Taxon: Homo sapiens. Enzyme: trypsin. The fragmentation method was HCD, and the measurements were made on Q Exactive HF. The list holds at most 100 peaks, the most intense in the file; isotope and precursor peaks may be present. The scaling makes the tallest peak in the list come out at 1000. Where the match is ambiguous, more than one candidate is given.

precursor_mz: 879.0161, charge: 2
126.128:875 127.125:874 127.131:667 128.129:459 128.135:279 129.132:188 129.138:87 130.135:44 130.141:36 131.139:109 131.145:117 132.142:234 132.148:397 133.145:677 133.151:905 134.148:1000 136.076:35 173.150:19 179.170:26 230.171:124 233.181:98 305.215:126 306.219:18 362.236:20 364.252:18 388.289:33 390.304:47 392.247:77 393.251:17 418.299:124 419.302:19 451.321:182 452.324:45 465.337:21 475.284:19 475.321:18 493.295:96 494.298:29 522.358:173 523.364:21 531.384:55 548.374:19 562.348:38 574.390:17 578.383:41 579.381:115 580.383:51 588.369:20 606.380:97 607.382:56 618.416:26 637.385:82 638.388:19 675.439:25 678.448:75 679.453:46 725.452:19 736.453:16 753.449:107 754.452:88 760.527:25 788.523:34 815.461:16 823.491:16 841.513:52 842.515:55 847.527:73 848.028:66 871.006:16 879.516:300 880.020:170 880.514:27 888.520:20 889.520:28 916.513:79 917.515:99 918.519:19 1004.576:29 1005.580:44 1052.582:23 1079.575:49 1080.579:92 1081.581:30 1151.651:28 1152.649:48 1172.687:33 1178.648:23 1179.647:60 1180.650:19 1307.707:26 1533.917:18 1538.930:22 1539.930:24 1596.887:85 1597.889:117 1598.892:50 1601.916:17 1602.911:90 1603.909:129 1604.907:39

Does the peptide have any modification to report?
Yes, this peptide has a TMTpro tag on the N-terminus and a TMTpro tag on K9.

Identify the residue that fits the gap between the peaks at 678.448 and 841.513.
Between the peaks lies a gap of 163.065, matching tyrosine (Y), for which the residue mass is 163.063.

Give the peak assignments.
134.15 (reporter ion) | 133.15 (reporter ion) | 126.13 (reporter ion) | 127.13 (reporter ion) | 133.15 (reporter ion) | 127.13 (reporter ion) | 128.13 (reporter ion) | 132.15 (reporter ion) | 128.14 (reporter ion) | 132.14 (reporter ion) | 129.13 (reporter ion) | 451.32 (y1) | 305.22 (cleaved tag) | 131.15 (reporter ion) | 579.38 (y2) | 131.14 (reporter ion) | 753.45 (b4) | 606.38 (b3) | 493.30 (b2) | 754.45 (b4 isotope) | 129.14 (reporter ion) | 916.51 (b5) | 392.25 (b1) | 678.45 (y3) | 607.38 (b3 isotope) | 842.52 (y4 isotope) | 841.51 (y4) | 580.38 (y2 isotope) | 1079.58 (b6) | 679.45 (y3 isotope) | 452.32 (y1 isotope) | 130.14 (reporter ion) | 578.38 (a3) | 562.35 (y2-NH3) | 130.14 (reporter ion) | 136.08 (immonium Y) | 494.30 (b2 isotope) | 1004.58 (y5) | 1151.65 (y6) | 1178.65 (b7) | 888.52 (a5) | 588.37 (b3-H2O) | 725.45 (a4) | 475.28 (b2-H2O) | 306.22 (cleaved tag isotope) | 364.25 (a1) | 393.25 (b1 isotope)

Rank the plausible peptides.
(+304.21)-STIFYYVQK(+304.21) [99%]

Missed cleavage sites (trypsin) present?
None present.

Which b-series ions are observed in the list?
b1, b2, b3, b4, b5, b6 and b7.